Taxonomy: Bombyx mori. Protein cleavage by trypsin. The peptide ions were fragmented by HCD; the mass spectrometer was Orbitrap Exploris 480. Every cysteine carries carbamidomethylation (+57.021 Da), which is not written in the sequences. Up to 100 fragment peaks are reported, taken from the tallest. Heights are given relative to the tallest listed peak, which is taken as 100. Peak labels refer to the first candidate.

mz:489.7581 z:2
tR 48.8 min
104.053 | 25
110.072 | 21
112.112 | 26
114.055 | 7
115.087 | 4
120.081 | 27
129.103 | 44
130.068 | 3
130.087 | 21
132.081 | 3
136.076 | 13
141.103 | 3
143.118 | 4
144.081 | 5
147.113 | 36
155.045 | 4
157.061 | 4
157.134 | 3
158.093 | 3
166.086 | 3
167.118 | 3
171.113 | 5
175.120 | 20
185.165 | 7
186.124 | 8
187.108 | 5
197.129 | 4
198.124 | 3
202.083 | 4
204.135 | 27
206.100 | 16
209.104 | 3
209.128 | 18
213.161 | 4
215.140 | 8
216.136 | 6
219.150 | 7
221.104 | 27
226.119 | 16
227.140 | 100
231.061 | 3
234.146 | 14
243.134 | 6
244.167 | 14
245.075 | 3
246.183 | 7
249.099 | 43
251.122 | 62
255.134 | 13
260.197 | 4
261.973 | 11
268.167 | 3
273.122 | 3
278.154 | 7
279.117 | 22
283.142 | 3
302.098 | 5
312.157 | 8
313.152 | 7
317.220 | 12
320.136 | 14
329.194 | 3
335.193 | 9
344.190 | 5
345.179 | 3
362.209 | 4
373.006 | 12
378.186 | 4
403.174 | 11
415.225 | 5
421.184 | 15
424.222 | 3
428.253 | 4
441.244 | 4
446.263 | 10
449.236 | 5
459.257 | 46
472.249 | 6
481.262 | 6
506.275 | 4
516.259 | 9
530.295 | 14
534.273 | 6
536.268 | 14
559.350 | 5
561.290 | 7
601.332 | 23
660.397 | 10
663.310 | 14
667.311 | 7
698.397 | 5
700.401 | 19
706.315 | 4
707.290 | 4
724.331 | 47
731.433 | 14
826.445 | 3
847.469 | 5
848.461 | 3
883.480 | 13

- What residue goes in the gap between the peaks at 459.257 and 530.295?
  The two peaks differ by 71.038; this matches alanine (A), residue mass 71.037.

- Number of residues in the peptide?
  9 residues.

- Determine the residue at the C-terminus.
  Lysine [K].

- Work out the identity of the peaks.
  104.053 imm M; 120.081 imm F; 129.103 y1-18; 130.087 y1-17; 147.113 y1; 216.136 y2-18; 234.146 y2; 251.122 a2; 279.117 b2; 313.152 internal PQS; 344.190 y3-18; 345.179 y3-17; 378.186 b3; 441.244 y4-18; 459.257 y4; 530.295 y5; 601.332 y6; 700.401 y7; 847.469 y8

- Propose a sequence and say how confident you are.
  MFVAAPQSK
Confidence in the match: firm

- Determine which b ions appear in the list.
  b2 and b3.

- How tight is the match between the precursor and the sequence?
  +1.2 ppm, based on a calculated m/z of 489.7575.

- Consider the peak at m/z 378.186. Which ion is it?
  m/z 378.186 is labelled b3, which refers to the first 3 residues (MFV), charge 1+.

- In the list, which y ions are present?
  y1, y2, y4, y5, y6, y7 and y8.